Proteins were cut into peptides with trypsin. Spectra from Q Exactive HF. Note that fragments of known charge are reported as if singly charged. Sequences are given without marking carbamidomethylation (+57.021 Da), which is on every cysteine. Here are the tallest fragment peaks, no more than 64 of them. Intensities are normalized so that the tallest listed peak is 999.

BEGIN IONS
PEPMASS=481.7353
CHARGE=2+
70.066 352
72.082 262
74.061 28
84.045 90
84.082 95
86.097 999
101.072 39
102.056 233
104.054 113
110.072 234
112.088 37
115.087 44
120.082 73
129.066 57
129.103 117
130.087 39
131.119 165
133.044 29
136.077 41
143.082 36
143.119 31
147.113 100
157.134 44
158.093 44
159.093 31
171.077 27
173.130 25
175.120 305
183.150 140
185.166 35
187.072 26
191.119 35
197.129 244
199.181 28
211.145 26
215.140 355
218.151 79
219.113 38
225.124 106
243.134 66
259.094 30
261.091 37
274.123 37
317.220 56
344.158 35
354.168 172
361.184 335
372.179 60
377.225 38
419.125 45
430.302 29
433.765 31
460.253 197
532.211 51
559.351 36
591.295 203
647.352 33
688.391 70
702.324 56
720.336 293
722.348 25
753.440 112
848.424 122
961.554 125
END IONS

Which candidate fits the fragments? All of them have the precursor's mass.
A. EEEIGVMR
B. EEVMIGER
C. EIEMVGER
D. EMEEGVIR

C = EIEMVGER.

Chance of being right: 99%
Assigned peaks:
72.08 imm. V
84.05 imm. E-H2O
86.10 imm. L/I
102.06 a1
104.05 imm. M
112.09 imm. R-NH3
158.09 y1-NH3
175.12 y1
187.07 int. GE
215.14 a2
225.12 b2-H2O
243.13 b2
261.09 int. EM
344.16 y3-NH3
354.17 b3-H2O
361.18 y3
372.18 b3
460.25 y4
591.30 y5
702.32 y6-H2O
720.34 y6